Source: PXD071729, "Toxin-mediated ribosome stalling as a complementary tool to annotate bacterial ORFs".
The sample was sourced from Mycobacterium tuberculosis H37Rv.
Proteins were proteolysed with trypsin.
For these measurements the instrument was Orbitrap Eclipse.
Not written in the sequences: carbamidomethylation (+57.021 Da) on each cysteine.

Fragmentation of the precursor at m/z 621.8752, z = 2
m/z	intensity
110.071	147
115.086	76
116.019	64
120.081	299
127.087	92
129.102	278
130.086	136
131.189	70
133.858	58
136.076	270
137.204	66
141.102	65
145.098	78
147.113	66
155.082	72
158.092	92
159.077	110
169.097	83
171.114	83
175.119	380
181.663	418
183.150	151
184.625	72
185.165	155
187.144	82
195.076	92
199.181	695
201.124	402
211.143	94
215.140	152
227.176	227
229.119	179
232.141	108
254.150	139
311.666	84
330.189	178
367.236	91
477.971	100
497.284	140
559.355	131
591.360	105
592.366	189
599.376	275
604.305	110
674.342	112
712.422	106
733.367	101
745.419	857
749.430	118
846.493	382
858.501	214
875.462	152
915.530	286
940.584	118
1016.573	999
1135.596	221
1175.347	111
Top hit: LITGIGETLLGR (99%)
Backbone bonds with an ion: 7 of 11
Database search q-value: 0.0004
Protein: Probable adenylyltransferase/sulfurtransferase MoeZ (moeZ, P9WMN7)
Species: Mycobacterium tuberculosis
Residues the ladder does not order: G6-E7, T8-L10
Fragment matches: y1 at 175.119, y2 at 232.141, y5 at 559.355, y7 at 745.419, y8 at 858.501, y9 at 915.530, y10 at 1016.573, b2 at 227.176, y1-NH3 at 158.092, b4-H2O at 367.236, a2 at 199.181